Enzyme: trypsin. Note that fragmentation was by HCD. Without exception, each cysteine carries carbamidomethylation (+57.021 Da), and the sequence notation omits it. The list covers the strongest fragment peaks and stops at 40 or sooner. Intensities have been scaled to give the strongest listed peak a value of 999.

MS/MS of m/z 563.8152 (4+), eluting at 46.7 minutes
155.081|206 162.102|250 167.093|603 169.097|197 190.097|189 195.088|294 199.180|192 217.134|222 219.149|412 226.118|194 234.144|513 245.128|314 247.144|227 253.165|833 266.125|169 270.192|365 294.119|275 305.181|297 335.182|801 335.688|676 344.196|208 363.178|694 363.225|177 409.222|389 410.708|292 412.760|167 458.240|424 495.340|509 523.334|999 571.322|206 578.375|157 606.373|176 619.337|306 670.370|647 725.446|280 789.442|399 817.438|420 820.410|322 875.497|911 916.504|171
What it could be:
1. LRPGVM(ox)FVVPAGHPFVNIASK (fairly high, 90%)
Formula: C105H166N28O25S
Monoisotopic mass: 2251.2300 Da
Explained intensity: 79%
Cleavages seen: 9 of 20
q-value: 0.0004
Neutral mass: 2251.232 Da
Peak annotations: 155.081 is int. PG, 167.093 is int. GH-CO, 169.097 is int. PA, 195.088 is int. GH, 217.134 is int. PF-CO, 219.149 is int. FV-CO, 226.118 is int. PAG, 234.144 is y2, 245.128 is int. PF, 247.144 is int. FV, 253.165 is b2-NH3, 266.125 is int. AGH, 270.192 is b2, 305.181 is y3, 335.688 is b6^2, 344.196 is int. PFV, 363.178 is int. PAGH, 409.222 is b7^2, 458.240 is int. PFVN, 495.340 is a5, 523.334 is b5, 571.322 is int. PFVNI, 606.373 is b6-CH4SO, 619.337 is y12^2, 670.370 is b6, 789.442 is a7, 817.438 is b7, 875.497 is y8, 916.504 is b8